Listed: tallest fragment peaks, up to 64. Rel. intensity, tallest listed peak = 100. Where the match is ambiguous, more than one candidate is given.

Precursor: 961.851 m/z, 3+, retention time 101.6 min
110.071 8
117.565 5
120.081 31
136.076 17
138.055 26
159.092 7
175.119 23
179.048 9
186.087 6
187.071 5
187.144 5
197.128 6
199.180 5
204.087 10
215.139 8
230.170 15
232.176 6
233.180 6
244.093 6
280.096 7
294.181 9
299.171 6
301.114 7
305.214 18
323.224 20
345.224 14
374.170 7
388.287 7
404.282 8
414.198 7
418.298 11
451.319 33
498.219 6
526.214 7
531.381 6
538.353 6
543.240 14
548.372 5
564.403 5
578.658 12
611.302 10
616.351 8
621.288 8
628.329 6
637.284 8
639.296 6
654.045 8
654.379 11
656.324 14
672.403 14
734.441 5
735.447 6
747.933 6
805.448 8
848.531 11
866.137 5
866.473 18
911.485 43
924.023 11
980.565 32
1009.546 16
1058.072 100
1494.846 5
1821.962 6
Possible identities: {"IEDANLIPPVPDDK(+304.21)FQDLVDAVR": "90%"}
Chemical formula: C123[13C]7H208N30[15N]2O41
Matched intensity: 44%
Bond coverage: 9 of 22
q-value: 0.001
Protein's organism: Homo sapiens
Measured neutral mass: 2882.531 Da
Fragment ions: imm F = 120.081, y1 = 175.119, int AN = 186.087, int DA = 187.071, int PV = 197.128, a2 = 215.139, int QD = 244.093, int PPV = 294.181, int ANL = 299.171, int DAN = 301.114, cleaved tag = 305.214, y3 = 345.224, int DANL = 414.198, b5-17 = 526.214, b5 = 543.240, int PPVPDD = 621.288, a6 = 628.329, b6-17 = 639.296, b6 = 656.324, y6 = 672.403, y10^2+ = 747.933, y11^2+ = 805.448, y15^2+ = 1009.546, y16^2+ = 1058.072, y10 = 1494.846

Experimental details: Sample from Homo sapiens. The peptides come from proteins digested with trypsin. Acquisition: HCD on Orbitrap Exploris 480.